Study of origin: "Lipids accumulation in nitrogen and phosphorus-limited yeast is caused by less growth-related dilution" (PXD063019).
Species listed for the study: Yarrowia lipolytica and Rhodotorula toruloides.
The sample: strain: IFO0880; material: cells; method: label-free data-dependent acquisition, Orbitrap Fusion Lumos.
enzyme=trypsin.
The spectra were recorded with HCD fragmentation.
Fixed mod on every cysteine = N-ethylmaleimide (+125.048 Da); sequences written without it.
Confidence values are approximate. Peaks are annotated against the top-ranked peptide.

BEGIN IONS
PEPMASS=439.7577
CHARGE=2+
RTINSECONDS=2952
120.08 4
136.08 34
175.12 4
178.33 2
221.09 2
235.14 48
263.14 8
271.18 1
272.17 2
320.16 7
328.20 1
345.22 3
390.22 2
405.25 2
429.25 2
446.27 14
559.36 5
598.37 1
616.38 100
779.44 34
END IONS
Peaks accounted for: 175.12 y(1) | 345.22 y(3) | 446.27 y(4) | 559.36 y(5) | 616.38 y(6) | 779.44 y(7) | 390.22 y(7)^2+ | 263.14 b(2) | 320.16 b(3) | 271.18 y(2)-NH3 | 328.20 y(3)-NH3 | 429.25 y(4)-NH3 | 598.37 y(6)-H2O | 235.14 a(2) | 221.09 int YG | 136.08 immonium Y
Hits:
1. VYGLTGLR (confidence 0.99)
Modified residues: none
Chemical formula: C40H67N11O11
Monoisotopic mass: 877.5022 Da
Precursor mass error: -1.5 ppm
Backbone bonds with an ion: 6 of 7
Observed mass: 877.501 Da
Order not fixed by the main ion series: G6-L7